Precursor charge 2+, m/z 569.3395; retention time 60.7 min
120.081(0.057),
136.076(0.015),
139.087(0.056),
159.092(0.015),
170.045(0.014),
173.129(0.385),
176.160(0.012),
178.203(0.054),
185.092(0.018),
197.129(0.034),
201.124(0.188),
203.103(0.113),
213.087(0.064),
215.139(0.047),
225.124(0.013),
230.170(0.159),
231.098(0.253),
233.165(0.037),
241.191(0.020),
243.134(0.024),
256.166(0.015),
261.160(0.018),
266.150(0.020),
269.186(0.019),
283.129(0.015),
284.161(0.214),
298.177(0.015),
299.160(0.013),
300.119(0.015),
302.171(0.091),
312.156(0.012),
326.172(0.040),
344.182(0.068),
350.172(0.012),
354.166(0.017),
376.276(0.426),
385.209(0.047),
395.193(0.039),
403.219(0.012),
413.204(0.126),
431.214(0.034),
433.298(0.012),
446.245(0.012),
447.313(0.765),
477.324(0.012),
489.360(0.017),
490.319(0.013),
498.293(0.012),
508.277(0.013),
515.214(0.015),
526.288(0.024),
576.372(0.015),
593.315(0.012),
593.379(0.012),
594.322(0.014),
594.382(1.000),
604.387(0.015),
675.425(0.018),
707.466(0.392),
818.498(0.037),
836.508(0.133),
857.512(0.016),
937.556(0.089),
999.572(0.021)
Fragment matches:
ion	m/z
y1+	376.276
y2+	447.313
y3+	594.382
y4+	707.466
y5+	836.508
y6+	937.556
b2+	201.124
b3+	302.171
b4+	431.214
y3-H2O+	576.372
y5-H2O+	818.498
b3-H2O+	284.161
b4-H2O+	413.204
b5-H2O+	526.288
a2+	173.129
a4+	403.219
internal LT-H2O	197.129
internal TE-CO	203.103
internal TE-H2O	213.087
internal LT	215.139
internal EL-H2O	225.124
internal TE	231.098
internal LF-CO	233.165
internal EL	243.134
internal LF	261.160
internal LTE-H2O	326.172
internal LTE	344.182
imm F	120.081
cleaved tag	230.170
Peptide candidates:
* SLTELFAK(+229.16)	high, 99%
Formula: C50[13C]4H89N10[15N]O15
Precursor mass error: +0.0 ppm
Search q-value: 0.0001
Source protein: CCA tRNA nucleotidyltransferase 1, mitochondrial (Trnt1, Q8K1J6)
Location: 47-54
Precursor neutral mass: 1136.664 Da

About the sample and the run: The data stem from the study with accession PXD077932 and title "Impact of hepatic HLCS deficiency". Organism: Mus musculus. Recorded for this sample: run type: fraction series; material: liver; genotype: Hlcs floxed; time: 24 h fasted; tmt mix: eGFP-injected control and iCre-injected Hlcs liver knockout; fraction: 6. The proteins were cleaved with trypsin. The measurements used Orbitrap Fusion Lumos as the mass spectrometer and HCD for fragmentation.